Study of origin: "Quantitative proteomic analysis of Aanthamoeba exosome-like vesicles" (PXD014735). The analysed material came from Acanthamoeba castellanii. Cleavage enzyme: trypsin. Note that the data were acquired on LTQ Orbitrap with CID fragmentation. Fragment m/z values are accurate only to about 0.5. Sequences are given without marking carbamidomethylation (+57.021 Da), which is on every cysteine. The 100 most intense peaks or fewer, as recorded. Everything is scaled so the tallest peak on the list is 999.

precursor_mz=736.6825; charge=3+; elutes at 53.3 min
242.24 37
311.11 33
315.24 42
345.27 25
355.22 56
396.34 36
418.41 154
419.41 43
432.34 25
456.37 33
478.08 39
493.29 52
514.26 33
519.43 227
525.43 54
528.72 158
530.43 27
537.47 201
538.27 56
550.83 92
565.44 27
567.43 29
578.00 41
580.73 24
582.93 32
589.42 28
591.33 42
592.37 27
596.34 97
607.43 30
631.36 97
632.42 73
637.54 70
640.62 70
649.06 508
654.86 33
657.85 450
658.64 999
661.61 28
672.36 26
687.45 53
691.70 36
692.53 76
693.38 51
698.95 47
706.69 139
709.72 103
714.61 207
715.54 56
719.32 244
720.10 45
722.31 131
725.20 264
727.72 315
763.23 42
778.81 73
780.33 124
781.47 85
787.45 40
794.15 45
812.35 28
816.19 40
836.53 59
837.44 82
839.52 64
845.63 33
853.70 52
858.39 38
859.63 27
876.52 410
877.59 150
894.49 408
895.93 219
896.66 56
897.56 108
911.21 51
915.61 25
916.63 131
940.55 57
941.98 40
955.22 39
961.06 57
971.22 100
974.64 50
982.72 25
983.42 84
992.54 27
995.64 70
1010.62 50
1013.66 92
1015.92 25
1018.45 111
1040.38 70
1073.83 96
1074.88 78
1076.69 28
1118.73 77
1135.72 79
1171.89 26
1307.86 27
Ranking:
1. TWGSEGYLPGSPGEASLTGWR: firm
Molecular formula: C99H142N26O32
Calculated monoisotopic mass: 2207.0283 Da
Error: -1.2 ppm
Explained intensity: 38%
Cleavages seen: 10 of 20
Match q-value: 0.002
Measured neutral mass: 2207.026 Da
Peptide ends: one end was not made by the enzyme
Order taken from the database: T1-W2, E5-Y7, P9-S11, P12-E14, S16-L17, G19-R21
Annotation: 418.41 (y_3), 519.43 (y_4), 719.32 (y_6), 1073.83 (y_10), 537.47 (y_10++), 657.85 (y_13++), 714.61 (y_14++), 961.06 (y_19++), 345.27 (b_3), 432.34 (b_4), 894.49 (b_8), 1135.72 (b_11), 709.72 (b_14++), 895.93 (b_18++), 649.06 (y_13-H2O++), 876.52 (b_8-H2O), 419.41 (y_3 13C), 877.59 (b_8-H2O 13C), 1074.88 (y_10 13C)